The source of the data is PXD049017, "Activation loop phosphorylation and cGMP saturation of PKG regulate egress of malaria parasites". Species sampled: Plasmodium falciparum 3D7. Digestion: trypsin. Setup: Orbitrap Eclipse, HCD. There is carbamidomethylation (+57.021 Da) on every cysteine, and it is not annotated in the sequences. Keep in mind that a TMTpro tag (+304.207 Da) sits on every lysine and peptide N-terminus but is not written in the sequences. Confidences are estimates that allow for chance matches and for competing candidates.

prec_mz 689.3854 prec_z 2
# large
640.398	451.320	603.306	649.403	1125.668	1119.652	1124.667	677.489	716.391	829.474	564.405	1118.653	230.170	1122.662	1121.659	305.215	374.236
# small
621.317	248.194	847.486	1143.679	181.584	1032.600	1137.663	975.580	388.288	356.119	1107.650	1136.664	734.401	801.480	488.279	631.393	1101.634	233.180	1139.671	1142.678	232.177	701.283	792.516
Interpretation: S[Phospho]GGDIIK [secure, 99%]
Mods: phosphorylation on S1
Chemical formula: C45[13C]14H103N10[15N]4O20P
Calculated mass: 1376.7562 Da
Matched intensity: 45%
Cleavages seen: 4 of 6
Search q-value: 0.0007
Measured neutral mass: 1376.756 Da
Stretches of unproven order: S1-G3
Annotated peaks:
- 451.320: y1
- 564.405: y2
- 677.489: y3
- 792.516: y4
- 701.283: b4
- 488.279: b3-H3PO4
- 603.306: b4-H3PO4
- 716.391: b5-H3PO4
- 829.474: b6-H3PO4
- 640.398: parent-H3PO4^2
- 305.215: whole tag